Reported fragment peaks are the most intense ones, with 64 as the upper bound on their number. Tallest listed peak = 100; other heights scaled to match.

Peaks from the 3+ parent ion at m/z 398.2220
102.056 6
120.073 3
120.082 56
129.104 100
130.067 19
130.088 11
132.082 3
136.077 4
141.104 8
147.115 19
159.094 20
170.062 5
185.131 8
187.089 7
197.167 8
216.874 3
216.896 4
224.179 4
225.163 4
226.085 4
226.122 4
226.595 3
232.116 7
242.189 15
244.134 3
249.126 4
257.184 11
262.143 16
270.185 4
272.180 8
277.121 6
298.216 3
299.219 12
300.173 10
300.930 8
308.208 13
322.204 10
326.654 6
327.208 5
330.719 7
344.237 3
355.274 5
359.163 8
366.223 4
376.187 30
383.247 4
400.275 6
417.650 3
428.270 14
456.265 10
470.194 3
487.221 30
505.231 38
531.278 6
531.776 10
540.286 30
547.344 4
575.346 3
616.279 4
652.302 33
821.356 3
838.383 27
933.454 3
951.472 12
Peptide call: IKLWFENDK, firm
Chemical formula: C57H85N13O15 | Theoretical neutral mass: 1191.6288 Da | Protein: GTP cyclohydrolase 1 type 2 homolog (KII88_06235, A0AB35G0B5) | Species: Leuconostoc gelidum | Stretches of unproven order: none
Ions assigned:
- 129.104: y1-H2O
- 120.082: immonium F
- 505.231: y4
- 652.302: y5
- 376.187: y3
- 487.221: y4-H2O
- 540.286: y8++
- 838.383: y6
- 159.094: immonium W
- 147.115: y1
- 262.143: y2
- 242.189: b2
- 428.270: internal KLW
- 951.472: y7
- 130.088: y1-NH3
- 300.173: internal LW
- 531.776: y8-NH3++
- 359.163: y3-NH3
- 272.180: internal LW-CO
- 102.056: immonium E
- 326.654: y5++
- 277.121: internal FE
- 531.278: y8-H2O++
- 355.274: b3
- 249.126: internal FE-CO
- 225.163: b2-NH3
- 224.179: b2-H2O
- 933.454: y7-H2O
- 244.134: y2-H2O
- 821.356: y6-NH3

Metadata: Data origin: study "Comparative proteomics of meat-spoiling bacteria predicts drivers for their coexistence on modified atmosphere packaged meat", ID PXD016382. The sample: material: bacterial cells; medium: meat simulation medium; time: exponential growth phase. Digestion of the proteins employed trypsin. Recorded with HCD fragmentation (instrument: Q Exactive HF-X).